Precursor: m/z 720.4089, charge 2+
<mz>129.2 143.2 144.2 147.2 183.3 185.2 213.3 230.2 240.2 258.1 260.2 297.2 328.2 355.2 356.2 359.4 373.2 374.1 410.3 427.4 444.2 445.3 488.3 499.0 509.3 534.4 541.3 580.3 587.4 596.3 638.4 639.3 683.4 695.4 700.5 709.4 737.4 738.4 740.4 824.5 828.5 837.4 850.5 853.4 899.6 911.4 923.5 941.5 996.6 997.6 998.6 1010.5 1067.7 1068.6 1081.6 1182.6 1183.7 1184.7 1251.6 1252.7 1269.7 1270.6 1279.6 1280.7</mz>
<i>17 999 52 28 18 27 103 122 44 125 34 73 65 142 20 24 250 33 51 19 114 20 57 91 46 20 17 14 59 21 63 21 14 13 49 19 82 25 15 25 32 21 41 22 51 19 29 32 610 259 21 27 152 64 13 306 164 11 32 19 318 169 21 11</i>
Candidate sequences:
- [Carbamidomethyl]-ISDAPAQIVEVLK 70%
Measured neutral mass: 1438.803 Da
What each peak is: a1 at 143.2, y9 at 996.6, y12 at 1269.7, y11 at 1182.6, y9 M+1 at 997.6, b3 at 373.2, y12 M+1 at 1270.6, y11 M+1 at 1183.7, y10 at 1067.7, b3-H2O at 355.2, b2 at 258.1, a2 at 230.2, b4 at 444.2, y9^2 at 499.0, y10 M+1 at 1068.6, y5 at 587.4, y4 at 488.3, y8 at 899.6, y6 at 700.5, b2-H2O at 240.2, y2 at 260.2, b3 M+1 at 374.1, y7 at 828.5, y12-H2O at 1251.6, y1 at 147.2, y3 at 359.4, b8 at 853.4, b4 M+1 at 445.3, y10^2 at 534.4, b3-H2O M+1 at 356.2, b5 at 541.3, b7 at 740.4, b10 at 1081.6

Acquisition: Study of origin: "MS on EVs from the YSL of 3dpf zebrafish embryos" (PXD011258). Sample organism: Danio rerio. Conditions of this sample: material: extracellular vesicles. Proteins were subjected to digestion with trypsin. MS2 spectra: HCD, acquired on LTQ Orbitrap. MS2 resolution: low (0.5 m/z tolerance).